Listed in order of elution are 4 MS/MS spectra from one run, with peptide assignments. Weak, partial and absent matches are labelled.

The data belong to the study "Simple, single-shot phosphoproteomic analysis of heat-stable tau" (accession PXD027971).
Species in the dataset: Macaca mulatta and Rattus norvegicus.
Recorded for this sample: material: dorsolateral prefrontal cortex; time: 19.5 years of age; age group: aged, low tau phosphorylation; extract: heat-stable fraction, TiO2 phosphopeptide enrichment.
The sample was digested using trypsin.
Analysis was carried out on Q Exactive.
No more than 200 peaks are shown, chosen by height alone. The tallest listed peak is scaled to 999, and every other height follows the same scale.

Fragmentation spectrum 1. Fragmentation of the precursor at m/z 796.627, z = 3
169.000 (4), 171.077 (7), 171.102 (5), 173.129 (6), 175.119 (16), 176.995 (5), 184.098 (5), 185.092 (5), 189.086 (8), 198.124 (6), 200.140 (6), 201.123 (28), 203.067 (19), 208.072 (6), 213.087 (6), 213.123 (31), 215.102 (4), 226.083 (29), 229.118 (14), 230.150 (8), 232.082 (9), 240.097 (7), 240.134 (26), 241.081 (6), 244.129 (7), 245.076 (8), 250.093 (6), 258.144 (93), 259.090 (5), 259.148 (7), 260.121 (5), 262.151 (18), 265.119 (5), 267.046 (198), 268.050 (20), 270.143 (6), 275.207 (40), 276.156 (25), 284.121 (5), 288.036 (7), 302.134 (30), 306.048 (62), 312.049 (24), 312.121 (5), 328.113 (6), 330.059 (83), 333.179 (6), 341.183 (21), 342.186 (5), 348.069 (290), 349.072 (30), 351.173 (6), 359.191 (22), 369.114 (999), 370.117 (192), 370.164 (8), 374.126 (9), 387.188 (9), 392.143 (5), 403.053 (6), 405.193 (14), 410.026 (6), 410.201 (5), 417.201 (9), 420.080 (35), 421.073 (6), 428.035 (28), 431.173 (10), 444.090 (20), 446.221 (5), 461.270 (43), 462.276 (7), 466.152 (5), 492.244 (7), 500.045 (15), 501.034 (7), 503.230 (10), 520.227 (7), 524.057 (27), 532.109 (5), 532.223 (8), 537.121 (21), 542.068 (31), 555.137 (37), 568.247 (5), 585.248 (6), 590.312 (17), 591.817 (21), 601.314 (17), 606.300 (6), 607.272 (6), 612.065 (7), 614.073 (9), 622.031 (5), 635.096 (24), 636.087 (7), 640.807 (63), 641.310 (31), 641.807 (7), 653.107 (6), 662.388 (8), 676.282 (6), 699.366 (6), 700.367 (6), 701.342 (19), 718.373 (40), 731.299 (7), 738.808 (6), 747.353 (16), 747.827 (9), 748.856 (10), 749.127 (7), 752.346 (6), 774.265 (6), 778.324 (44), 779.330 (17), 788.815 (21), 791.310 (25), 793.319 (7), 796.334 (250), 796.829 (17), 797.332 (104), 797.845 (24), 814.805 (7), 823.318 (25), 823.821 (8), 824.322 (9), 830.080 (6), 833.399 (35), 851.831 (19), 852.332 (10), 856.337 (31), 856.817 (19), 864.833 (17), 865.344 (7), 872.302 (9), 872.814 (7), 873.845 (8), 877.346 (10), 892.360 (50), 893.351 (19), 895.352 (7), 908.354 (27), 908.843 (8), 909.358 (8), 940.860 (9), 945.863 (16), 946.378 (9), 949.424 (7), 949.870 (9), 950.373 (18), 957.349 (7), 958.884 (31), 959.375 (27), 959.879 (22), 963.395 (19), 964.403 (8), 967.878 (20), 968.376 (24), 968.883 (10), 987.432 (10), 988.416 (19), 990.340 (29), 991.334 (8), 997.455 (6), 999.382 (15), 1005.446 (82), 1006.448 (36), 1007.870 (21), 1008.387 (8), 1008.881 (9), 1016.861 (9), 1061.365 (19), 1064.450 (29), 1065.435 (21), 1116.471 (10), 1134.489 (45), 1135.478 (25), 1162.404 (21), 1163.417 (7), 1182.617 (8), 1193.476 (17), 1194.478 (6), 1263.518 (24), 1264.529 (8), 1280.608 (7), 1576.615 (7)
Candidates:
- TGVTS(+79.97)TSDS(+79.97)EEEGDDQEGEKK 35%
- TGVTSTS(+79.97)DS(+79.97)EEEGDDQEGEKK 25%
- TGVTST(+79.97)SDS(+79.97)EEEGDDQEGEKK 20%
- TGVTS(+79.97)TS(+79.97)DSEEEGDDQEGEKK 5%
The fragments leave the site open.
Labelled peaks (top candidate):
  258.14 b3
  1005.45 y9
  1134.49 y10
  461.27 y4
  275.21 y2
  718.37 y6
  1006.45 y9 isotope
  833.40 y7
  240.13 b3-H2O
  359.19 b4
  341.18 b4-H2O
  788.82 y14-H3PO4^2+
  988.42 y9-NH3
  701.34 y6-NH3
  590.31 y5
  987.43 y9-H2O
  1116.47 y10-H2O
  503.23 y9^2+
  417.20 y7^2+
  230.15 a3
  1576.62 y14-H3PO4
  731.30 y13-H3PO4^2+
  462.28 y4 isotope
  259.15 b3 isotope
  351.17 y6-NH3^2+
  342.19 b4-H2O isotope

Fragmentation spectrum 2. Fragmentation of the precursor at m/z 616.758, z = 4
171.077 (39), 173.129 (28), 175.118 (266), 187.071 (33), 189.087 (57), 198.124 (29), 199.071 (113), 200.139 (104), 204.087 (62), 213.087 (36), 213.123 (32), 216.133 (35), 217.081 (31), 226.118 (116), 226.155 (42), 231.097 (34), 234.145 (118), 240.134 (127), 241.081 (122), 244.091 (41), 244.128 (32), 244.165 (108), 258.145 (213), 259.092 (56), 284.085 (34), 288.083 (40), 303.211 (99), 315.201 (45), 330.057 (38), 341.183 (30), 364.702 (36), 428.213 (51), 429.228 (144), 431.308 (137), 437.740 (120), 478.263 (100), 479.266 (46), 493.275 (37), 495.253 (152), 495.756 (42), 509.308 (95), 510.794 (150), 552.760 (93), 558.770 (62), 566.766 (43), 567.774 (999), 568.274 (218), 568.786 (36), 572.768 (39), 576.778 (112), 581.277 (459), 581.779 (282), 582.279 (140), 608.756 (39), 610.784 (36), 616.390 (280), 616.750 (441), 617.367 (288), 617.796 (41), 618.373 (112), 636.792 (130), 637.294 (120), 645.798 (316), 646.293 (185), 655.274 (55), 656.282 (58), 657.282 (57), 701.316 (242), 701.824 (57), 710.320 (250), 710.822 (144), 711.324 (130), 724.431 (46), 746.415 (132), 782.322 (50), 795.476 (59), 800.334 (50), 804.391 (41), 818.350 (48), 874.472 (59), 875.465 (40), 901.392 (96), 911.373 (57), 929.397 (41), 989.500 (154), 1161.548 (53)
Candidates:
- TGVTS(+79.97)TSDSEEEGDDQEGEKKR 30%
- TGVTSTS(+79.97)DSEEEGDDQEGEKKR 25%
- TGVTST(+79.97)SDSEEEGDDQEGEKKR 15%
- TGVT(+79.97)STSDSEEEGDDQEGEKKR 15%
The fragments leave the site open.
Labelled peaks (top candidate):
  581.28 y10^2+
  616.75 precursor^4+
  645.80 y11^2+
  581.78 y10^2+ isotope
  175.12 y1
  710.32 y12^2+
  701.32 y12-H2O^2+
  258.15 b3
  989.50 y8
  495.25 y8^2+
  710.82 y12^2+ isotope
  429.23 y7-NH3^2+
  582.28 y10^2+ 2nd isotope
  431.31 y3
  746.42 y6
  711.32 y12^2+ 2nd isotope
  636.79 y11-H2O^2+
  240.13 b3-H2O
  241.08 int(EE-H2O)
  637.29 y11-H2O^2+ isotope
  437.74 y7^2+
  199.07 int(SE-H2O)
  303.21 y2
  874.47 y7
  701.82 y12-H2O^2+ isotope
  189.09 int(TS)
  259.09 int(EE)
  1161.55 y10
  428.21 b5-H3PO4
  818.35 y14^2+
  495.76 y8^2+ isotope
  244.09 int(DQ)
  288.08 int(GDD)
  171.08 int(TS-H2O)
  572.77 y10-NH3^2+
  364.70 y6-H2O^2+
  231.10 int(EE-CO)
  187.07 int(EG)
  217.08 int(SE)
  341.18 b4-H2O

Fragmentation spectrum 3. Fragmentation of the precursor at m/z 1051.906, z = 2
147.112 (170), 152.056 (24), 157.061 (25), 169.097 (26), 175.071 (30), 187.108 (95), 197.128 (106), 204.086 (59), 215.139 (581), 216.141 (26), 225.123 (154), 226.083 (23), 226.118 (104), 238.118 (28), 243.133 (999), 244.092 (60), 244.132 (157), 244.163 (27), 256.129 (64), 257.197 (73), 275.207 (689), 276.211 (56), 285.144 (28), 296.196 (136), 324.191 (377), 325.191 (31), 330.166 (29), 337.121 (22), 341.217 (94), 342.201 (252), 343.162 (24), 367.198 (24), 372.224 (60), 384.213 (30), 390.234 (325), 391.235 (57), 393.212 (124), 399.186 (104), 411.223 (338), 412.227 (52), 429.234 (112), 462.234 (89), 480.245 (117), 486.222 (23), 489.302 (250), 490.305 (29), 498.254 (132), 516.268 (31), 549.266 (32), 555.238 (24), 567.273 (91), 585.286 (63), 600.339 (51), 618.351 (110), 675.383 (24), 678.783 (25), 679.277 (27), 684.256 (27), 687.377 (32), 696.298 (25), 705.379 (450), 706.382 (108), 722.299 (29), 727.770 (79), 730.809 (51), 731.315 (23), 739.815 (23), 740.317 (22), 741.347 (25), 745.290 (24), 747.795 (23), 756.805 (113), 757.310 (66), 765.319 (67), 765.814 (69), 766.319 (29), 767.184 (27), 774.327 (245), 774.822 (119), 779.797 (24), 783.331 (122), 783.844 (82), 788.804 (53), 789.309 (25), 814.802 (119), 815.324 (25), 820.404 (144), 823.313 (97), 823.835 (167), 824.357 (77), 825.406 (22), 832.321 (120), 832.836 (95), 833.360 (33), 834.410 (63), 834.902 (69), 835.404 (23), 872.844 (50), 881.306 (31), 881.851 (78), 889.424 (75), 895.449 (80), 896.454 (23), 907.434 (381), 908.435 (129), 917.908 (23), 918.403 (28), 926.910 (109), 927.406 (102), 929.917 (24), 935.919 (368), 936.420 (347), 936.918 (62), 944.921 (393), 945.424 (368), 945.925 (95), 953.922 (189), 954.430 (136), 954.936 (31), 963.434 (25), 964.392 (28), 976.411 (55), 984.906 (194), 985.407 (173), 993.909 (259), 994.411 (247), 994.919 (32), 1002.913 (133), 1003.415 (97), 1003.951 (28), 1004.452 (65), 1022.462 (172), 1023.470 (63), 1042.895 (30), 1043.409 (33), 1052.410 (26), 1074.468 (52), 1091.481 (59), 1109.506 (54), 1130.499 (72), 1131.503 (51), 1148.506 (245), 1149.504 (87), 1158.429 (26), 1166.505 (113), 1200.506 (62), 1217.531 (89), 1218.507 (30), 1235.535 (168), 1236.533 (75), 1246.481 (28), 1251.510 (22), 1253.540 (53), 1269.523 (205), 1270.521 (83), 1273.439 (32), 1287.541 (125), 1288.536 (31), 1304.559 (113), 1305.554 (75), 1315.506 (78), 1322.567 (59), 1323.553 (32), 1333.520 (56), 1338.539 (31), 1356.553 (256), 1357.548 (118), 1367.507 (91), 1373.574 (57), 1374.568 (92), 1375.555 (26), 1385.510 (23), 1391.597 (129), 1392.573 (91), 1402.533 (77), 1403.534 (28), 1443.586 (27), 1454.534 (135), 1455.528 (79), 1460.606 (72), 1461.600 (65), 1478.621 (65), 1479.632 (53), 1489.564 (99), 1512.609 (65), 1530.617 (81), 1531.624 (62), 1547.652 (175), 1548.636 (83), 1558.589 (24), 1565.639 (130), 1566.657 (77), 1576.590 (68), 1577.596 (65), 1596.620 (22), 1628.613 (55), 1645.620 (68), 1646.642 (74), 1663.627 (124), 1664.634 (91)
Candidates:
- ELVSSS(+79.97)SSGS(+79.97)DSDSEVDKK 20%
- ELVSSS(+79.97)SS(+79.97)GSDSDSEVDKK 20%
- ELVSS(+79.97)SSS(+79.97)GSDSDSEVDKK 20%
- ELVSS(+79.97)SSSGS(+79.97)DSDSEVDKK 15%
The fragments leave the site open.
Labelled peaks (top candidate):
  243.13 b2
  275.21 y2
  215.14 a2
  705.38 y6
  907.43 y8
  324.19 b3-H2O
  411.22 b4-H2O
  390.23 y3
  342.20 b3
  489.30 y4
  1148.51 y11-H3PO4
  1022.46 y9
  147.11 y1
  1235.54 y12-H3PO4
  225.12 b2-H2O
  820.40 y7
  1002.91 precursor-H3PO4^2+
  498.25 b5-H2O
  908.44 y8 isotope
  1663.63 y16-H3PO4
  832.32 y16-H3PO4^2+
  429.23 b4
  706.38 y6 isotope
  1489.56 y14-H3PO4
  1003.42 precursor-H3PO4^2+ isotope
  187.11 int(VS)
  1664.63 y16-H3PO4 isotope
  1149.50 y11-H3PO4 isotope
  1315.51 y12-H2O
  881.85 y17-H3PO4^2+
  1402.53 y13-H2O
  889.42 y8-H2O
  1236.53 y12-H3PO4 isotope
  257.20 y2-H2O
  1576.59 y15-H3PO4
  1577.60 y15-H3PO4 isotope
  1004.45 y9-H2O
  585.29 b6-H3PO4
  1023.47 y9 isotope
  372.22 y3-H2O
  1091.48 y10-H3PO4
  1322.57 y13-H3PO4
  391.24 y3 isotope
  276.21 y2 isotope
  1333.52 y12
  788.80 y15-H3PO4^2+
  412.23 b4-H2O isotope
  600.34 y5-H2O
  516.27 b5
  881.31 y16^2+
  325.19 b3-H2O isotope
  1042.90 precursor-H2O^2+
  175.07 int(SS)
  490.31 y4 isotope
  1246.48 y11
  1403.53 y13-H2O isotope
  169.10 int(VS-H2O)
  216.14 a2 isotope
  789.31 y15-H3PO4^2+ isotope
  157.06 int(SS-H2O)
  745.29 y14-H3PO4^2+

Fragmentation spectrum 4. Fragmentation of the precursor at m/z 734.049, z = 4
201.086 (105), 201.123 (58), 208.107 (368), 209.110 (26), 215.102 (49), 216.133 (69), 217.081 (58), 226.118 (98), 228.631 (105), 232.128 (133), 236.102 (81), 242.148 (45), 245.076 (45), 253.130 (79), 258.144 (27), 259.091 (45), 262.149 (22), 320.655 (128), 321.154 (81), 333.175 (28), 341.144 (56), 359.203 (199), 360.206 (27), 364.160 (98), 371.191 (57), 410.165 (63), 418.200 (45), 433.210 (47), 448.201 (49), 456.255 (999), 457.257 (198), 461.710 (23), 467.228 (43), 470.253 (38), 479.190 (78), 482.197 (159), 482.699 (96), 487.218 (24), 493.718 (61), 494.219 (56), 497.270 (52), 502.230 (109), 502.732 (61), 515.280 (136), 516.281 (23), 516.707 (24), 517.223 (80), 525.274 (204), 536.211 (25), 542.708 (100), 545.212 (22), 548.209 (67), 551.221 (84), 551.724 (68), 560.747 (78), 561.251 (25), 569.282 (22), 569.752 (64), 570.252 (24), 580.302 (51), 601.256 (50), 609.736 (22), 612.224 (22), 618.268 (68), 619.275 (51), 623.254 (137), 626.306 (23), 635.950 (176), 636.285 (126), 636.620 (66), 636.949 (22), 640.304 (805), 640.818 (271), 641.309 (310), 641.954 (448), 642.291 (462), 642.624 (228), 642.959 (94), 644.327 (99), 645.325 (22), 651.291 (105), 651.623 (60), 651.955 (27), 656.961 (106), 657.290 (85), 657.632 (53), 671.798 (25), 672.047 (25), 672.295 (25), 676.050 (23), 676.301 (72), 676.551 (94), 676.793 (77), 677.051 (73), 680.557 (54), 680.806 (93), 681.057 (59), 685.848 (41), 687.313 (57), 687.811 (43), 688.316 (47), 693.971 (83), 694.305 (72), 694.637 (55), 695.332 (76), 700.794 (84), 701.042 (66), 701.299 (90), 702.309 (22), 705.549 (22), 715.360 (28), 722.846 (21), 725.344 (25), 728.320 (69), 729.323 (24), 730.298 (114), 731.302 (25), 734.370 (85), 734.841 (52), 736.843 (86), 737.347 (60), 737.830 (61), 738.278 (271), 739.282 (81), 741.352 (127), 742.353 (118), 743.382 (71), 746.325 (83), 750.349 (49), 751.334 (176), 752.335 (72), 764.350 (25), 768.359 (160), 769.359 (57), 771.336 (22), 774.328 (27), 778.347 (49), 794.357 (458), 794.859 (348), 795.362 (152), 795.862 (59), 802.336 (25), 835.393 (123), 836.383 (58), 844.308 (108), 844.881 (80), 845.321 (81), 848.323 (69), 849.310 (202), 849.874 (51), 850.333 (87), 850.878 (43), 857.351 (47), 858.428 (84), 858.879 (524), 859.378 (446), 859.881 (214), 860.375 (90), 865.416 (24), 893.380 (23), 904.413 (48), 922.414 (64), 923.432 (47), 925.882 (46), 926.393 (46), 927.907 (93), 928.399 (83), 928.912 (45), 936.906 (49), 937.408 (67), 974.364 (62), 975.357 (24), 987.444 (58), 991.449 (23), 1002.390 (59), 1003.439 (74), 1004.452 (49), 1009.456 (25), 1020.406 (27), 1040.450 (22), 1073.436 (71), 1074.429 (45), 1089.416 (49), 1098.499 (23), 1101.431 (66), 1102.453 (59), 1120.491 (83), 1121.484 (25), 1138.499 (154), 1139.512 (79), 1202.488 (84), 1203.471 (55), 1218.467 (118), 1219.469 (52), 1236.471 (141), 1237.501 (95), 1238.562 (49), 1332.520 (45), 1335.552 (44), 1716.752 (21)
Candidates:
- LGSKEEVDEDRDVDESS(+79.97)PQDS(+79.97)PPSR 70%
- LGSKEEVDEDRDVDES(+79.97)SPQDS(+79.97)PPSR 25%
The fragments leave the site open.
Labelled peaks (top candidate):
  456.26 y4
  640.30 y6-H3PO4
  858.88 b15^2+
  794.36 b14^2+
  859.38 b15^2+ isotope
  794.86 b14^2+ isotope
  641.31 y6-H3PO4 isotope
  738.28 y6
  859.88 b15^2+ 2nd isotope
  525.27 y5-H3PO4
  849.31 y7-NH3
  359.20 y3
  457.26 y4 isotope
  768.36 y7-H3PO4
  482.20 y8^2+
  795.36 b14^2+ 2nd isotope
  623.25 y5
  515.28 b5
  320.66 y6-H3PO4^2+
  228.63 y4^2+
  644.33 b6
  226.12 int(PQ)
  482.70 y8^2+ isotope
  736.84 b13^2+
  321.15 y6-H3PO4^2+ isotope
  739.28 y6 isotope
  743.38 b7
  848.32 y7-H2O
  216.13 int(SK)
  937.41 b17-H3PO4^2+ isotope
  737.35 b13^2+ isotope
  795.86 b14^2+ 3rd isotope
  217.08 int(ES)
  769.36 y7-H3PO4 isotope
  687.31 b12^2+
  341.14 int(PQD)
  497.27 b5-H2O
  849.87 b15-H2O^2+
  936.91 b17-H3PO4^2+
  215.10 int(VD)
  688.32 b12^2+ 2nd isotope
  433.21 y8-H3PO4^2+
  259.09 int(EE)
  245.08 int(DE)
  687.81 b12^2+ isotope
  360.21 y3 isotope
  258.14 b3
  516.71 y9-H3PO4^2+
  865.42 y8-H3PO4
  893.38 b16-H2O^2+
  516.28 b5 isotope
  626.31 b6-H2O
  645.33 b6 isotope
  262.15 y2
  1716.75 b15